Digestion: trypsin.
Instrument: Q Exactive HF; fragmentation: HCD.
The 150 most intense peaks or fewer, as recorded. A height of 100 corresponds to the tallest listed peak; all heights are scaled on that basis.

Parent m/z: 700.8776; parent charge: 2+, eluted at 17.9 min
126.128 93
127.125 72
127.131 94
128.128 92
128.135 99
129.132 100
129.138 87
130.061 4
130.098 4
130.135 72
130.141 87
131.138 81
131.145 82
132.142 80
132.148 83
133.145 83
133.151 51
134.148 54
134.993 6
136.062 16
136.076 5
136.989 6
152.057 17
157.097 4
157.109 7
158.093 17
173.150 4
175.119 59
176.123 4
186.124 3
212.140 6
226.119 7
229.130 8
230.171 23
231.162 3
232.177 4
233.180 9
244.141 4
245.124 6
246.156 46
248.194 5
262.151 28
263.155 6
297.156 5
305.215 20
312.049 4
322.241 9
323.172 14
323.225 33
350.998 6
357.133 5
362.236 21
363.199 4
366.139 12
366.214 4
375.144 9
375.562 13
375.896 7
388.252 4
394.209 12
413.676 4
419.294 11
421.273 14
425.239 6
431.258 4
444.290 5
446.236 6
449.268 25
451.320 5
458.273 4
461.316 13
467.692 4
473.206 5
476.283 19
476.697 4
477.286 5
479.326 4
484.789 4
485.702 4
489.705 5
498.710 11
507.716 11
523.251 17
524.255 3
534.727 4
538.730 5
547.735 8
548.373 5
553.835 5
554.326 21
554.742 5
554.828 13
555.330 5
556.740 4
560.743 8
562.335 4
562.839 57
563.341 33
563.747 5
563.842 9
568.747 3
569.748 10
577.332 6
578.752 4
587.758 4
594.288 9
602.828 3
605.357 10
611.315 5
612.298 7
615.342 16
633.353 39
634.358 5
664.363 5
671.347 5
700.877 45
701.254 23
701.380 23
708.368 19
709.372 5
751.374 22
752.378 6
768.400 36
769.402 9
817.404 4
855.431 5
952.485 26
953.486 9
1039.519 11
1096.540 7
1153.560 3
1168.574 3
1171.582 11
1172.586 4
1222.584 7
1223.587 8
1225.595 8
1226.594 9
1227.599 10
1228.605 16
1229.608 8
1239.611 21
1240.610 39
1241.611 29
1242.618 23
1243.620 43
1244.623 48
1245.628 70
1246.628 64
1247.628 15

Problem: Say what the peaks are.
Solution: y1 +R 175.119 | y2 +A 246.156 | y4 +AE 446.236 | y6 +PQ 671.347 | y7 +P 768.400 | y8 +S 855.431 | y9 +P 952.485 | y10 +S 1039.519 | b1 +(+304.21)-G 362.236 | b2 +S 449.268 | b4 +PS 633.353 | y1-H2O 157.109 | y1-NH3 158.093 | y2-NH3 229.130 | y7-NH3 751.374 | b2-H2O 431.258 | b4-H2O 615.342 | a2 421.273 | a4 605.357 | parent++ 700.877 | internal-PQA 297.156 | internal-PPQ 323.172 | internal-PPQA 394.209 | internal-PPQAE 523.251 | internal-PPQAEA 594.288 | tag ion 305.215 | reporter ion 126.128 | reporter ion 127.125 | reporter ion 127.131 | reporter ion 128.128 | reporter ion 128.135 | reporter ion 129.132 | reporter ion 129.138 | reporter ion 130.135 | reporter ion 130.141 | reporter ion 131.138 | reporter ion 131.145 | reporter ion 132.142 | reporter ion 132.148 | reporter ion 133.145 | reporter ion 133.151 | reporter ion 134.148 | y1 isotope 176.123 | internal-PPQAE isotope 524.255 | b4 isotope 634.358 | parent++ isotope 701.380 | y7-NH3 isotope 752.378 | y7 isotope 769.402 | y9 isotope 953.486

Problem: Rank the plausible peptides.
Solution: (+304.21)-GSPSPPQAEAR - high

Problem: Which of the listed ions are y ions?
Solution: y1, y2, y4, y6, y7, y8, y9 and y10.